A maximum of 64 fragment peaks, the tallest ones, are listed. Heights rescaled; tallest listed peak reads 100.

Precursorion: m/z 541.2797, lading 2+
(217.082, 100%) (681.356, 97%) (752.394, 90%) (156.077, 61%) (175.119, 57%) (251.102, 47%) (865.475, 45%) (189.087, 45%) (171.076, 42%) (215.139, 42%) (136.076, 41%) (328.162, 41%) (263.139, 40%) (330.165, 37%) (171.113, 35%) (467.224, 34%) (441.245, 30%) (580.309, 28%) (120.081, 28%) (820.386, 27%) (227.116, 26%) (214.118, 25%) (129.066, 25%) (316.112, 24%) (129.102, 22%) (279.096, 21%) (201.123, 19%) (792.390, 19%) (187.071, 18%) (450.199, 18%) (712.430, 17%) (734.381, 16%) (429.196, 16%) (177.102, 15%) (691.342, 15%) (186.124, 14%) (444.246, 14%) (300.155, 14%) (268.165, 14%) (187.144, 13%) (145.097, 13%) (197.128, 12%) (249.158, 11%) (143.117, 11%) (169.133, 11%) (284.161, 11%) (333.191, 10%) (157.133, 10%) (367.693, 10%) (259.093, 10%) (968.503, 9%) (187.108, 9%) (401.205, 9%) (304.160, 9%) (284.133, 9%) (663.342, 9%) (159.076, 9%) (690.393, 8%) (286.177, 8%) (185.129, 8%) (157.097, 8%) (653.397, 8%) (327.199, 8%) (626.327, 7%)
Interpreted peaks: y1 = 175.119, y2 = 304.160, y3 = 467.224, y4 = 580.309, y5 = 681.356, y6 = 752.394, y7 = 865.475, b2 = 217.082, b3 = 330.165, b4 = 401.205, y3-NH3 = 450.199, y5-H2O = 663.342, y6-H2O = 734.381, y6-H2O^2+ = 367.693, a2 = 189.087, int. LA-CO = 157.133, int. LA = 185.129, int. TI-CO = 187.144, int. TI-H2O = 197.128, int. TI = 215.139, int. LAT-H2O = 268.165, int. LAT = 286.177, int. DLA = 300.155, imm Y = 136.076
Interpretation: TDLATIYER (prob. 0.99)
PTMs: none
Chemical formula: C47H76N12O17
Bond coverage: 7 of 8
Specificity: one end was not made by the enzyme
Stretches of unproven order: T1-D2

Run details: Sample from Mus musculus. Sample details: material: kidney mitochondrial membranes; genotype: Ndufs4 knockout (-/-); health: Leigh syndrome model; time: age 4-5 weeks. Cleavage enzyme: trypsin. Acquisition details: instrument Q Exactive HF, fragmentation HCD.